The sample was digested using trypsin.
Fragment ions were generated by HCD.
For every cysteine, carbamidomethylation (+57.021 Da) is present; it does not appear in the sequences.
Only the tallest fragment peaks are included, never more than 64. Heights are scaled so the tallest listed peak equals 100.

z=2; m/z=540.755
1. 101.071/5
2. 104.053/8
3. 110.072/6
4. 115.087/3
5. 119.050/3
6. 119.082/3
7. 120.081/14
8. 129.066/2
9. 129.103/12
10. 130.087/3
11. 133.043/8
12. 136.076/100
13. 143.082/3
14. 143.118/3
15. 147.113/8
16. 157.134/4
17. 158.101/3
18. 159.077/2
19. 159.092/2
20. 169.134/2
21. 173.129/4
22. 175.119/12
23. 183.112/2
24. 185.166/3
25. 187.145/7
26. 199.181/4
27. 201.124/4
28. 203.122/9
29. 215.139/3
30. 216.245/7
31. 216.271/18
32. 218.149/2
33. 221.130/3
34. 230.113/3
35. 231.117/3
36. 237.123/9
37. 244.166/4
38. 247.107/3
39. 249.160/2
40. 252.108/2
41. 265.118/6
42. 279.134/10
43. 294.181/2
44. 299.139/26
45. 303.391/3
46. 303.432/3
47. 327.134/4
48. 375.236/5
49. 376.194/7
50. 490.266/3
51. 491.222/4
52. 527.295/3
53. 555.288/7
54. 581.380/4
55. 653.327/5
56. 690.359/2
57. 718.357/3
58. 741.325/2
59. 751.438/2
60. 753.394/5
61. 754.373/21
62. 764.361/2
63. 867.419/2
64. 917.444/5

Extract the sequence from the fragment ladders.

Precursor m/z 540.755, charge 2+, neutral mass 1079.495 Da.

y series | from C-terminus | start H2O + H+ (19.018):
y1 175.119: +156.101 = R
y3 375.236: +200.117 = a gap that fits L/I + S, or T + V (order open)
y4 490.266: +115.030 = tentatively D
y5 653.327: +163.061 = Y
y6 754.373: +101.046 = T
y7 917.444: +163.071 = Y
Subtracting the last y ion from MH+: 163.06 = Y

Sequence with mass gaps: YYTY{115.030}{200.117}R.

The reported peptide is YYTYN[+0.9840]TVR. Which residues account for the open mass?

115.030 Da is N[+0.9840], whose residues add up to 115.027.
200.117 Da is TV, whose residues add up to 200.116.
Total: 1079.492 Da calculated, 1079.495 Da from the precursor.

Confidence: firm, 99%
Peak identities: {"y1": 175.119, "y3": 375.236, "y4": 490.266, "y5": 653.327, "y6": 754.373, "y7": 917.444, "b2": 327.134, "y4-17^2": 237.123, "a2": 299.139, "internal TV-28": 173.129, "internal TV-18": 183.112, "internal TV": 201.124, "internal YT-18": 247.107, "internal YT": 265.118, "Imm-Y": 136.076}